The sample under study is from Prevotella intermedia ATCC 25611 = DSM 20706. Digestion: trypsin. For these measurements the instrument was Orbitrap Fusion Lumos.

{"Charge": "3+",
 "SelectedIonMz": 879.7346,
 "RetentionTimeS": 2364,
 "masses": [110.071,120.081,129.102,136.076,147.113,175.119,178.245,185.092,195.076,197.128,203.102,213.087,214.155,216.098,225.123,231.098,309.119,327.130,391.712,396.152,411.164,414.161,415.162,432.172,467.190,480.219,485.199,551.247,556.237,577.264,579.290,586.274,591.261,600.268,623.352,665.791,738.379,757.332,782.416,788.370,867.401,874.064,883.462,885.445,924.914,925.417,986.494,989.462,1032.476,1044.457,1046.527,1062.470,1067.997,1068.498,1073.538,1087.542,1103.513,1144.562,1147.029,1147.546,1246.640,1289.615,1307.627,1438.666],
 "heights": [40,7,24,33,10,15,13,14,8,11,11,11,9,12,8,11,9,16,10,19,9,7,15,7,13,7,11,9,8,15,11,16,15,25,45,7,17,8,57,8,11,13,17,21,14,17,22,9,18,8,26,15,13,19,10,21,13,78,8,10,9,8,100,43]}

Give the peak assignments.
- 175.12: y1 +R
- 623.35: y5
- 738.38: y6 +D
- 885.45: y7 +F
- 986.49: y8 +T
- 1087.54: y9 +T
- 1144.56: y10 +G
- 1307.63: y11 +Y
- 1438.67: y12 +M
- 788.37: y13^2 +H
- 867.40: y15^2 +SA
- 924.91: y16^2 +N[Deamidated]
- 1032.48: y18^2 +SK
- 1068.00: y19^2 +A
- 1103.51: y20^2 +A
- 1147.03: y21^2 +S
- 231.10: b2 +ET
- 432.17: b4 +NS
- 1062.47: b11
- 600.27: b12^2 +H
- 665.79: b13^2 +M
- 1289.62: y11-H2O
- 213.09: b2-H2O
- 327.13: b3-H2O
- 414.16: b4-H2O
- 485.20: b5-H2O
- 556.24: b6-H2O
- 1044.46: b11-H2O
- 591.26: b12-H2O^2
- 203.10: a2
- 874.06: prec-NH3^3
- 216.10: internal TN
- 411.16: internal N[Deamidated]SAH
- 110.07: H immonium
- 120.08: F immonium
- 136.08: Y immonium
- 925.42: y16^2 iso1
- 1068.50: y19^2 iso1

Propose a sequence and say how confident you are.
* ETNSAASKN[Deamidated]SAHMYGTTFDISFTR - 99%